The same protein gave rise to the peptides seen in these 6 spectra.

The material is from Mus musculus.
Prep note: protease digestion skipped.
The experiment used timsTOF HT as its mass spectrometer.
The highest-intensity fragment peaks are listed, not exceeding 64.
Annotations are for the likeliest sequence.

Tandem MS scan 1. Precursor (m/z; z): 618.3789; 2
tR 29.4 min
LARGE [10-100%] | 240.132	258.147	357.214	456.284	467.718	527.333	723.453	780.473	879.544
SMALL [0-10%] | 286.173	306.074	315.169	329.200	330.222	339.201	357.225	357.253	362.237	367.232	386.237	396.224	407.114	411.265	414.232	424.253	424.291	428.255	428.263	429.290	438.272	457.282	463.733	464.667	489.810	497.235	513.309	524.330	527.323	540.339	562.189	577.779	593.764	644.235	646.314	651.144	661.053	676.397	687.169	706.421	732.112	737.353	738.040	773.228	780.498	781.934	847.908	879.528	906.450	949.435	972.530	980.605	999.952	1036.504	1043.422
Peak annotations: b3-H2O (240.132); b3 (258.147); b4-H2O (339.201); b4 (357.214); y4 (428.263); b5-H2O (438.272); b5 (456.284); y10^2 (489.810); b6 (513.309); y5 (527.333); y7-NH3 (706.421); y7 (723.453); y8 (780.473); y9 (879.544)
Candidate sequences:
1) ASVVVGPVVVPRG (very high, 99%)

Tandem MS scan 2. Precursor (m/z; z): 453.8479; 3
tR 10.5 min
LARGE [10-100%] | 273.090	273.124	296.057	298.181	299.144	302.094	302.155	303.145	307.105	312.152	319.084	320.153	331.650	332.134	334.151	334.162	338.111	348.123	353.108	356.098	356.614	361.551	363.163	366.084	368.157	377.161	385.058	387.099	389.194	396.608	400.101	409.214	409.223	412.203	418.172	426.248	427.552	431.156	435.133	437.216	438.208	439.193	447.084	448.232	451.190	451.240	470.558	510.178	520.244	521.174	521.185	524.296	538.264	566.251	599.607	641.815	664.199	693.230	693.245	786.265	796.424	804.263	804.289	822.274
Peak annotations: y2 (303.145); b6^2 (334.151); y6-H2O^2 (338.111); b3 (368.157); y3 (418.172); internal EHAV (437.216); b4 (439.193); y4 (521.185); b5 (538.264); y6 (693.230); y7-H2O (804.263); y7 (822.274)
Candidate sequences:
1) TEHAVEGDCDFH (very high, 99%)

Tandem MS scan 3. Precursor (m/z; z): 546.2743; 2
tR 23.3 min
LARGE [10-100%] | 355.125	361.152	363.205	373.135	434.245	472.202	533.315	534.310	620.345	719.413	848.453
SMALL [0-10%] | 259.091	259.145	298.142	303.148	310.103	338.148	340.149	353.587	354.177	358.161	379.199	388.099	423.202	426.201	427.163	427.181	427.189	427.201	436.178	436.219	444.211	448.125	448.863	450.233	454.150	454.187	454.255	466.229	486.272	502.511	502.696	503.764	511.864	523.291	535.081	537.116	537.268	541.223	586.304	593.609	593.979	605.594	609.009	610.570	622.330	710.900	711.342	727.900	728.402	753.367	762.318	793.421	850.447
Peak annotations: internal EE (259.091); internal ACK (303.148); internal EEV-H2O (340.149); b4-H2O (355.125); internal EEV (358.161); internal SVAC (361.152); y3 (363.205); b4 (373.135); y4 (434.245); a5 (444.211); b5-H2O (454.187); b5 (472.202); y5 (533.315); p-H2O^2 (537.268); b6-H2O (541.223); y6 (620.345); b8-H2O (711.342); y7 (719.413); y8 (848.453)
Candidate sequences:
1) GGEEVSVACKL (very high, 99%)

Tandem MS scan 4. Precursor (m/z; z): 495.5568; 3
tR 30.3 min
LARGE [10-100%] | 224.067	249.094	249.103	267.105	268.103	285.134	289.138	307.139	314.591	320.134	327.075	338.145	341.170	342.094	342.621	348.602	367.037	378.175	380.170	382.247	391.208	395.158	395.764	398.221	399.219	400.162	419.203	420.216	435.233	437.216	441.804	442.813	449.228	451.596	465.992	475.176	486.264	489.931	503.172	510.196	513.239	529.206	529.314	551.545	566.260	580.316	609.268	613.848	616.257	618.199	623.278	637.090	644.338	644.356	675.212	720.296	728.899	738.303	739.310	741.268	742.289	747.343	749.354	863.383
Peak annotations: b2-H2O (249.094); b2 (267.105); b3-H2O (320.134); b3 (338.145); y3 (382.247); internal FHI (398.221); internal DFH (400.162); b4-H2O (419.203); b4 (437.216); internal CDFH (503.172); y4 (529.314); b5 (566.260); b6 (623.278); y5 (644.338); b7-H2O (720.296); b7 (738.303); y6 (747.343)
Candidate sequences:
1) EHAVEGDCDFHIL (very high, 99%)

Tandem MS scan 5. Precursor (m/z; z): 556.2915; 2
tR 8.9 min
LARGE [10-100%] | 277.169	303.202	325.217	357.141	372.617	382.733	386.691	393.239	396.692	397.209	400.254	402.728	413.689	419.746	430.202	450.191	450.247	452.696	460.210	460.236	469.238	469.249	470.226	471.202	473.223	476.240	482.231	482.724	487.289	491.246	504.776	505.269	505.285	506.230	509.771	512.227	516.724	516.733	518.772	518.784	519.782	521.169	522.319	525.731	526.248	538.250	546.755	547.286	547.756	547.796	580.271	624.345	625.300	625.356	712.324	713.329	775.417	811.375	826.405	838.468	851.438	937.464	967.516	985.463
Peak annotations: y3 (303.202); b4-H2O (357.141); y4 (400.254); y8^2 (419.746); internal HSPK (450.247); b9-H2O^2 (460.236); b9^2 (469.238); b5-H2O (470.226); y5 (487.289); b10-H2O^2 (509.771); b10^2 (518.772); p-H2O^2 (547.286); y6 (624.345); b6 (625.300); b7 (712.324); y8 (838.468); b9 (937.464); y9 (967.516)
Candidate sequences:
1) SGETLHSPKVG (very high, 99%)

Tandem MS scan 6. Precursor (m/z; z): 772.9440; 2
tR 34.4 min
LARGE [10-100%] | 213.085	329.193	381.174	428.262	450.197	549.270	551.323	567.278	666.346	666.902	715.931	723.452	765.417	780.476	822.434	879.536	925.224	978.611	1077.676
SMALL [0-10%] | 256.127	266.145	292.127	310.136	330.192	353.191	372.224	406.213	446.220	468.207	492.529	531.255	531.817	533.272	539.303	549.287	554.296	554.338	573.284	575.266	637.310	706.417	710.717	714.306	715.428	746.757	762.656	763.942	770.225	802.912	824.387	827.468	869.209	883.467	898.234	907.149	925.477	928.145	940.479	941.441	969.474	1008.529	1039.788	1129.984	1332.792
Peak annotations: b2 (213.085); internal PAS (256.127); b3-H2O (292.127); b3 (310.136); y3 (329.193); b4 (381.174); y4 (428.262); b5-H2O (450.197); b5 (468.207); b6-H2O (549.270); b6 (567.278); b7 (666.346); y14^2 (666.902); y7-NH3 (706.417); y15^2 (715.428); y7 (723.452); p-H2O^2 (763.942); b8 (765.417); y8 (780.476); b9 (822.434); y9 (879.536); y10 (978.611); y11 (1077.676); y14 (1332.792)
Candidate sequences:
1) DPPASVVVGPVVVPRG (very high, 99%)

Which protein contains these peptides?
Alpha-2-HS-glycoprotein (Ahsg, P29699).

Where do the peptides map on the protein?
TEHAVEGDCDFH (106-117), EHAVEGDCDFHIL (107-119), GGEEVSVACKL (239-249), DPPASVVVGPVVVPRG (275-290), ASVVVGPVVVPRG (278-290), SGETLHSPKVG (314-324).

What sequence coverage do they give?
52/345 residues (15%).